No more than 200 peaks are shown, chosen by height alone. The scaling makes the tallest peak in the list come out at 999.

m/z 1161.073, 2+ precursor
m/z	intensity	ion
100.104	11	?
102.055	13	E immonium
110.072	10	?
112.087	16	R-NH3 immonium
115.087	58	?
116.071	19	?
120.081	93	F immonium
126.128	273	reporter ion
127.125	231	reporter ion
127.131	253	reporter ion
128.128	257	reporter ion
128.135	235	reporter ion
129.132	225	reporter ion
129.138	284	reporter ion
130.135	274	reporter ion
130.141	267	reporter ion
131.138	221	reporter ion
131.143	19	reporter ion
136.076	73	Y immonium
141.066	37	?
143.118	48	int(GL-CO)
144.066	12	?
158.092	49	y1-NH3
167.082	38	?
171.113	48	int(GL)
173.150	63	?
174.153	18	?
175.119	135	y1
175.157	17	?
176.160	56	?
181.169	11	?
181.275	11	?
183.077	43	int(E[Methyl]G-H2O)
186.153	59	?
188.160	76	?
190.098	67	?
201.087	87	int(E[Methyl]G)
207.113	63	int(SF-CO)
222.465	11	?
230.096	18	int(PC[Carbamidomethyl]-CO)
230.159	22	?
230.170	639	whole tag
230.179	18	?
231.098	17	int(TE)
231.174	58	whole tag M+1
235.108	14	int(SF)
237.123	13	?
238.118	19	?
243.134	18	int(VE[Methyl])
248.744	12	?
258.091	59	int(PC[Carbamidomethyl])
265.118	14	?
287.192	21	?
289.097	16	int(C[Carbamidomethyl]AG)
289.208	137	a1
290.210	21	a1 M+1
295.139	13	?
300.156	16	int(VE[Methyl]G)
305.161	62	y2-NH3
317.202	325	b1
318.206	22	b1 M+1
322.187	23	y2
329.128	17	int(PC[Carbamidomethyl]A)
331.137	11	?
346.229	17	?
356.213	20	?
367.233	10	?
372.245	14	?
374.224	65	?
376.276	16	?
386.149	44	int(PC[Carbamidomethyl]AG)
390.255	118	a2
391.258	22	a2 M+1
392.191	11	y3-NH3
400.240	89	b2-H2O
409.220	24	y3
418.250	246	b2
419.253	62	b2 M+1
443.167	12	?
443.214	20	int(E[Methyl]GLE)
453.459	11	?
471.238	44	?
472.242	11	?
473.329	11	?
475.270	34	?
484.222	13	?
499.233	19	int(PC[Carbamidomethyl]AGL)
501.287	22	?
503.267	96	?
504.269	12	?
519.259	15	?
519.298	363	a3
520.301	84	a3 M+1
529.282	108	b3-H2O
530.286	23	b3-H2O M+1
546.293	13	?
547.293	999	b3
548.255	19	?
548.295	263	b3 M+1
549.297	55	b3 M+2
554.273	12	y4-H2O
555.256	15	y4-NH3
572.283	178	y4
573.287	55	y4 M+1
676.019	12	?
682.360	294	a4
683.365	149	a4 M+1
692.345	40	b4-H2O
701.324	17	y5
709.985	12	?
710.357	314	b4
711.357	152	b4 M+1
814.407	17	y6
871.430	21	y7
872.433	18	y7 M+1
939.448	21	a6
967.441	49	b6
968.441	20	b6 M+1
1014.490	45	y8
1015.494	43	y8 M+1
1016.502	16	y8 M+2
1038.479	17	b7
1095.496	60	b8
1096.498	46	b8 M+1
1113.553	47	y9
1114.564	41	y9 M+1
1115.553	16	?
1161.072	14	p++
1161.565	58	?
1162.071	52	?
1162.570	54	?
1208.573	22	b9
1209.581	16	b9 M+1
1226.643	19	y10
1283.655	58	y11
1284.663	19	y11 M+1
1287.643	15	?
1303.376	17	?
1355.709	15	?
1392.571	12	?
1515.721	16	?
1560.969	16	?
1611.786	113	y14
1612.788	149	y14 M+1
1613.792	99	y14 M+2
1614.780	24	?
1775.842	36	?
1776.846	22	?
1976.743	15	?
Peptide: [TMT6plex]-STEYPC[Carbamidomethyl]AGLVE[Methyl]GLEYSFR [good]
Modifications: a TMT 6/10/11-plex tag on the N-terminus, carbamidomethylation on C6 and methylation on E11
Molecular formula: C101[13C]4H158N23[15N]O33S
Calculated mass: 2320.1248 Da
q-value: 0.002
Protein: Titin (Ttn, A2ASS6)
Taxon: Mus musculus
Measured neutral mass: 2320.131 Da
Residues whose order the peaks leave open: P5-C6

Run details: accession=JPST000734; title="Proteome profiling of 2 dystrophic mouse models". Source species: Mus musculus. Proteolytic enzyme: trypsin. Spectra were acquired by HCD fragmentation; the instrument was Q Exactive.